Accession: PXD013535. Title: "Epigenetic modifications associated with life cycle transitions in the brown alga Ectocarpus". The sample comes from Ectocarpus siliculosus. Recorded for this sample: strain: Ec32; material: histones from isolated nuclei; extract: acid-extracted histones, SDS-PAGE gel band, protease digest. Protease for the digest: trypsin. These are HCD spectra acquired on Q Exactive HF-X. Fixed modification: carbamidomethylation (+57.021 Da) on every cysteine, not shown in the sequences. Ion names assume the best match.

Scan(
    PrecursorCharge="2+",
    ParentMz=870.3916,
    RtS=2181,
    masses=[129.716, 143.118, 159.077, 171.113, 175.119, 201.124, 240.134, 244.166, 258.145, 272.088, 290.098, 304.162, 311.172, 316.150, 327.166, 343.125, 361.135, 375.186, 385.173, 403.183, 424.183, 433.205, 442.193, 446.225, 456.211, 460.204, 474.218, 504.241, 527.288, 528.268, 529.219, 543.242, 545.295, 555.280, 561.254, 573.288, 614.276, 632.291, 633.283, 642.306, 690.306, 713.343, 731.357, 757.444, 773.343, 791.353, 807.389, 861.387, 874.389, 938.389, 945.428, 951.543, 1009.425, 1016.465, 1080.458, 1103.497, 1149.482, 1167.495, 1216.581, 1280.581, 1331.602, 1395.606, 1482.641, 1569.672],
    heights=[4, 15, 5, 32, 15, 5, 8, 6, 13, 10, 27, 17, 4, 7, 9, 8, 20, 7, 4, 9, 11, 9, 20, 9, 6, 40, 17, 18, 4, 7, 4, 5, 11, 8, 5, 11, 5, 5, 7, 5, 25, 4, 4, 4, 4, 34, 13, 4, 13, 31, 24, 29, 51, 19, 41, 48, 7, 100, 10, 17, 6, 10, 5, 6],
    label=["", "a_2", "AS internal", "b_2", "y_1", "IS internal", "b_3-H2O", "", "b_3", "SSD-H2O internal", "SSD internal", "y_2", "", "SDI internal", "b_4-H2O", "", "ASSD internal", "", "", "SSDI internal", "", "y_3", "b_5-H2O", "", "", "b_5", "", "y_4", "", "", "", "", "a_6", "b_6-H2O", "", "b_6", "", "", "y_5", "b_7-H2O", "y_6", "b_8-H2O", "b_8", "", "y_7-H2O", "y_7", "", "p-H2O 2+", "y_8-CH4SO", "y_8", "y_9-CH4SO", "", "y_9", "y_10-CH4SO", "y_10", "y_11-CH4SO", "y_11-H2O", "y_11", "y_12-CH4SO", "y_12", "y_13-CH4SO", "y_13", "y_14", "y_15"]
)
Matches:
* VASSDISAAM(ox)TGEAEER 99%
PTMs: oxidation on M10
Calculated mass: 1738.7680 Da
Precursor error: +0.4 ppm
Bonds covered: 15 of 16
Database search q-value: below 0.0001
Protein's organism: Ectocarpus siliculosus
Neutral mass: 1738.769 Da